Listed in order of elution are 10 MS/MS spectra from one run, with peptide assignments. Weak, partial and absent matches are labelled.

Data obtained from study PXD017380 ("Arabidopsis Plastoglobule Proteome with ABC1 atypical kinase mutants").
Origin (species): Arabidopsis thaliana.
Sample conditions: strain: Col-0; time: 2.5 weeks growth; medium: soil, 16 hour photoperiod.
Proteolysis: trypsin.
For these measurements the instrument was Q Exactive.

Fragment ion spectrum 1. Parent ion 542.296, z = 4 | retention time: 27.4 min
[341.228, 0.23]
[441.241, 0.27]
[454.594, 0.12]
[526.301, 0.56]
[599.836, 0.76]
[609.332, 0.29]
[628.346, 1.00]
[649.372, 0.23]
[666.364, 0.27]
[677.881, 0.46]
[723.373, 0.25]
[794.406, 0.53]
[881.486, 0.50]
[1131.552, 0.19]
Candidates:
* EATDKPVAVGFGISKPEH(cam)VK, 0.20
* EATDKPVAVGFGISK(cam)PEHVK, 0.15
* anything else, 0.65
The peaks do not settle the modification site.
What each peak is under the best match: y9^2 at 526.30; y10^2 at 599.84; y11^2 at 628.35; y5 at 666.36; y12^2 at 677.88; b7-18 at 723.37; b8-18 at 794.41; y7 at 881.49

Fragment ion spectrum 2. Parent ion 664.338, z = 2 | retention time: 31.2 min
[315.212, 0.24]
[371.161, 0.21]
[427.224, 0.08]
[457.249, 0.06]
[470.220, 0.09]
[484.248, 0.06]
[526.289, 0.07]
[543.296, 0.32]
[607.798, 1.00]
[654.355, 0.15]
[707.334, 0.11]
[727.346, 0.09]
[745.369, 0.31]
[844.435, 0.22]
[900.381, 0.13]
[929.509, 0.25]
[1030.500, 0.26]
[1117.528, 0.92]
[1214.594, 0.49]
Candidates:
* IPSGEVW(ox)GGNPAK, 0.75
* anything else, 0.25
What each peak is: int(PSGE) at 371.16; b5 at 484.25; y6 at 543.30; y12^2 at 607.80; y7 at 745.37; y8 at 844.44; y10 at 1030.50; y11 at 1117.53; y12 at 1214.59

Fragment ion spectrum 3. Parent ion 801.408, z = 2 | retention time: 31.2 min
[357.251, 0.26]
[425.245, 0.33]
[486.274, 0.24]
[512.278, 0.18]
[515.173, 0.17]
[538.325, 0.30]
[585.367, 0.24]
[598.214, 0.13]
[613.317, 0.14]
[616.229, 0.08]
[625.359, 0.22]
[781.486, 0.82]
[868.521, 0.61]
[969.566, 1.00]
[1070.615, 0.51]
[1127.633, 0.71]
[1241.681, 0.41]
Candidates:
* ASSDNGTTSPVVEIPK, 0.99
Formula: C67H112N18O27
Backbone bonds with an ion: 8 of 15
What each peak is: y3 at 357.25; int(PVVE) at 425.25; b6-17 at 515.17; int(PVVEI) at 538.33; y5 at 585.37; b7-17 at 616.23; y7 at 781.49; y8 at 868.52; y9 at 969.57; y10 at 1070.62; y11 at 1127.63; y12 at 1241.68

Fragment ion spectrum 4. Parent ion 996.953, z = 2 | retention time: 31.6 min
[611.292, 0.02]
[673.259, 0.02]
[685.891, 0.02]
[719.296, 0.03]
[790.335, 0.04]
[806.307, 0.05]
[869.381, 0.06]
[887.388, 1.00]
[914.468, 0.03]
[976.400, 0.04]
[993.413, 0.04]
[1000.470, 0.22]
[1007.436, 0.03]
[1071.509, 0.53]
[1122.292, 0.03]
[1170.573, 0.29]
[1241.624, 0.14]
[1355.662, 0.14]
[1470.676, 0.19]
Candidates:
* GGSTGYDNAVALPAGGRGDEE, 0.90
Formula: C81H125N25O34
Backbone bonds with an ion: 9 of 20
What each peak is: y7 at 719.30; y8 at 790.34; b9-17 at 806.31; y9-18 at 869.38; y9 at 887.39; b11-17 at 976.40; b11 at 993.41; y10 at 1000.47; y11 at 1071.51; y12 at 1170.57; y13 at 1241.62; y14 at 1355.66; y15 at 1470.68

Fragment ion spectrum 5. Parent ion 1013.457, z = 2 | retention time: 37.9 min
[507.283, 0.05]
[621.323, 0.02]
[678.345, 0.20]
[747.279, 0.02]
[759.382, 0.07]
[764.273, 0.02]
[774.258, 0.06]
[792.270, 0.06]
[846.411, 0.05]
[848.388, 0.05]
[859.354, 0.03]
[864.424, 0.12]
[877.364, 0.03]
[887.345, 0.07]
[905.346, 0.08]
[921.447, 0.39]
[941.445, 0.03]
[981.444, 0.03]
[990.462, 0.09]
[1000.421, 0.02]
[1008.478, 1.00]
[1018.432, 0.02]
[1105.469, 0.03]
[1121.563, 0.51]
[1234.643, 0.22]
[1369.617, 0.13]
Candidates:
* GSDDVGM(ox)NLLASVAADEMSK, 0.60
* anything else, 0.40
What each peak is: b9-18 at 887.35; y18^2 at 941.45; y10-18 at 990.46; y10 at 1008.48; y11 at 1121.56; y12 at 1234.64

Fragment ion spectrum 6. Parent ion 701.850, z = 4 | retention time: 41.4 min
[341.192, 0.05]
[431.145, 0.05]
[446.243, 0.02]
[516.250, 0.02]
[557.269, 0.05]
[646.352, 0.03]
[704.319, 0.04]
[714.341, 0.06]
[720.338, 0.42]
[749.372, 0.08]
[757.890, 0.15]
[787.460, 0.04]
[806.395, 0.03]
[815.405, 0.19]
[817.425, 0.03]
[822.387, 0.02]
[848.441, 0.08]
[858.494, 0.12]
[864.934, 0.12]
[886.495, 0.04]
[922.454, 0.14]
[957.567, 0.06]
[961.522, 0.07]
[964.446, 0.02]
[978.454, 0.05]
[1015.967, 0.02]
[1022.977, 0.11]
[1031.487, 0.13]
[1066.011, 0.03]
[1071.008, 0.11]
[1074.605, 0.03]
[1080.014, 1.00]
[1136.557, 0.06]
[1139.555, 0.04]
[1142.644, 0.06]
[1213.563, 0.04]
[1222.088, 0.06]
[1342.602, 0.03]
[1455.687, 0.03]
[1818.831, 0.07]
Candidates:
* VYVGNLPW(diox)DVDNGRLEQLFSEHGK, 0.40
* anything else, 0.60
What each peak is: y3 at 341.19; b5-17 at 516.25; y5 at 557.27; b6 at 646.35; y18^3 at 720.34; y13-17^2 at 749.37; y13^2 at 757.89; y14-18^2 at 806.40; y14^2 at 815.41; y7 at 817.43; y15^2 at 864.93; y16^2 at 922.45; y17-17^2 at 1022.98; y17^2 at 1031.49; y18-18^2 at 1071.01; y18^2 at 1080.01; y19^2 at 1136.56; y21^2 at 1222.09

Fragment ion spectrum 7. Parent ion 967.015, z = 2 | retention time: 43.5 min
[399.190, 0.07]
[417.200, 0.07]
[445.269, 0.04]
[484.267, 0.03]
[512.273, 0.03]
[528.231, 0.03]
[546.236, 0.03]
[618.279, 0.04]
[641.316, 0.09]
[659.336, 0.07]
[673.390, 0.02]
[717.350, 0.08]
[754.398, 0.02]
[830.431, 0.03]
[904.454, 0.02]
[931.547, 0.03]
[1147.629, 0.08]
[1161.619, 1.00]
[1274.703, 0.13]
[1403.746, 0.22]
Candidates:
* LTDSIEIPEYVEVLGQK, 0.90
Formula: C87H141N19O30
Backbone bonds with an ion: 5 of 16
What each peak is: b4-18 at 399.19; b4 at 417.20; b5-18 at 512.27; int(PEYVE) at 618.28; b6-18 at 641.32; y6 at 673.39; int(PEYVEV) at 717.35; b7-18 at 754.40; y10 at 1161.62; y11 at 1274.70; y12 at 1403.75

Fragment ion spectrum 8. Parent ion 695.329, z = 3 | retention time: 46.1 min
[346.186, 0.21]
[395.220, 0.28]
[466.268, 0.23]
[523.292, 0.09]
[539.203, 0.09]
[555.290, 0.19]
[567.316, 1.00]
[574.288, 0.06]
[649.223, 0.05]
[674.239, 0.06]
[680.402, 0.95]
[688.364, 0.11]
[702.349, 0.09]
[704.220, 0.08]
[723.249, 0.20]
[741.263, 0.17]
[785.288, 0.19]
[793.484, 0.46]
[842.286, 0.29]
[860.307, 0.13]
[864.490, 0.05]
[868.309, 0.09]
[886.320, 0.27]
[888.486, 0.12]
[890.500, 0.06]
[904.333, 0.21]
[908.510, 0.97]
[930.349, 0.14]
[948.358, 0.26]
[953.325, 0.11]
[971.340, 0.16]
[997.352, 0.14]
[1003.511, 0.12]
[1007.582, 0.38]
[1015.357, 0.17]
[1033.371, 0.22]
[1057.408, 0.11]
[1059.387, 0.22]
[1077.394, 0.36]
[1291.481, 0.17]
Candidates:
* ETVSQTDYEVDLITAFTK, carrying an aluminium ion in place of three protons (+23.958 Da) at an undetermined site, 0.40
* anything else, 0.60
What each peak is: y4 at 466.27; y5 at 567.32; y6 at 680.40; b7 at 785.29; y7 at 793.48; y8-18 at 890.50; y8 at 908.51; b8-18 at 930.35; b8 at 948.36; y9 at 1007.58; b9-18 at 1059.39; b9 at 1077.39; b11 at 1291.48

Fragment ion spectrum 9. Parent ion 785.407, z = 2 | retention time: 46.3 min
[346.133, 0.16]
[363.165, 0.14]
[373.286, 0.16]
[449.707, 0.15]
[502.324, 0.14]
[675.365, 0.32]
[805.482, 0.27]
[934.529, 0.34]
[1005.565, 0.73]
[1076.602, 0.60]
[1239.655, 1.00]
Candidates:
* MAQYAAELW(kyn)ELLK, 0.85
* anything else, 0.15
Formula: C72H112N16O21S
Backbone bonds with an ion: 7 of 12
What each peak is: int(AQY) at 363.17; y3 at 373.29; y4 at 502.32; y5-17 at 675.37; y6 at 805.48; y7 at 934.53; y8 at 1005.57; y9 at 1076.60; y10 at 1239.66

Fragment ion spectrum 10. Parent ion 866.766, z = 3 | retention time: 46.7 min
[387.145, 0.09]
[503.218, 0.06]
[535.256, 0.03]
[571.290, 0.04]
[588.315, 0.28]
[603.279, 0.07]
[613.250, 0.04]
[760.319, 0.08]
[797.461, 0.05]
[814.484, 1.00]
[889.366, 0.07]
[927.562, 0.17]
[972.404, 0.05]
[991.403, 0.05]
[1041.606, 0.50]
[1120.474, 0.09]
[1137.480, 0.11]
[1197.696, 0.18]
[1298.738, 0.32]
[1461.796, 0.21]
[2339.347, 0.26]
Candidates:
* AAEDPEFETFYTK(fo)NILLNEGIR, 0.90
Formula: C117H176N28O39
Backbone bonds with an ion: 11 of 21
What each peak is: b4 at 387.15; int(PEFE) at 503.22; int(YTK(fo)N) at 535.26; y5-17 at 571.29; y5 at 588.32; b6 at 613.25; b7 at 760.32; y7-17 at 797.46; y7 at 814.48; b8 at 889.37; y8 at 927.56; b9-18 at 972.40; y9 at 1041.61; b10 at 1137.48; y10 at 1197.70; y11 at 1298.74; y12 at 1461.80